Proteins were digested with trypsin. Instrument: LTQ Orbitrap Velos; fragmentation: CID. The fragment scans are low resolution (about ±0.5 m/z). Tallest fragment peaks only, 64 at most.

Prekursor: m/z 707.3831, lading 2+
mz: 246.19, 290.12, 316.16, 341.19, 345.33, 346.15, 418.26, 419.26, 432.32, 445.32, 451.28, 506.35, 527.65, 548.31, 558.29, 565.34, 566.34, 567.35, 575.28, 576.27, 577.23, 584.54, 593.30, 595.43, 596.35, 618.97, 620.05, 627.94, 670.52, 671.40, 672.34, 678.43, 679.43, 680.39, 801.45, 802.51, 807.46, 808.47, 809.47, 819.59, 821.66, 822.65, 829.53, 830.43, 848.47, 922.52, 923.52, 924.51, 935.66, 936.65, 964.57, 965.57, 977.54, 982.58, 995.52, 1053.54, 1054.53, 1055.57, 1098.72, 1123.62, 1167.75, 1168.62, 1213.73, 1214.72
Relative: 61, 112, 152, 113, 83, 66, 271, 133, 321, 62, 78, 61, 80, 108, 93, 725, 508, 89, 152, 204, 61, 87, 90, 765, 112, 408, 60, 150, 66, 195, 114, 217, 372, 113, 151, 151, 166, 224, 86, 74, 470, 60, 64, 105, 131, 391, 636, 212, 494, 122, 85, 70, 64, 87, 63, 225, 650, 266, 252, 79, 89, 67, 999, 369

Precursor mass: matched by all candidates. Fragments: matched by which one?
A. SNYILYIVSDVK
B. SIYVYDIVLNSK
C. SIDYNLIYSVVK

C = SIDYNLIYSVVK.

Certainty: 99%
Ions assigned: 1213.73: y10, 595.43: y5, 565.34: a5, 935.66: y8, 821.66: y7, 1214.72: y10 isotope, 432.32: y4, 1098.72: y9, 678.43: a6, 576.27: b5-NH3, 316.16: b3, 575.28: b5-H2O, 802.51: b7-NH3, 801.45: b7-H2O, 936.65: y8 isotope, 596.35: y5 isotope, 593.30: b5, 982.58: b8, 964.57: b8-H2O, 345.33: y3, 451.28: a4, 819.59: b7, 1168.62: b10, 577.23: b5-NH3 isotope, 246.19: y2, 822.65: y7 isotope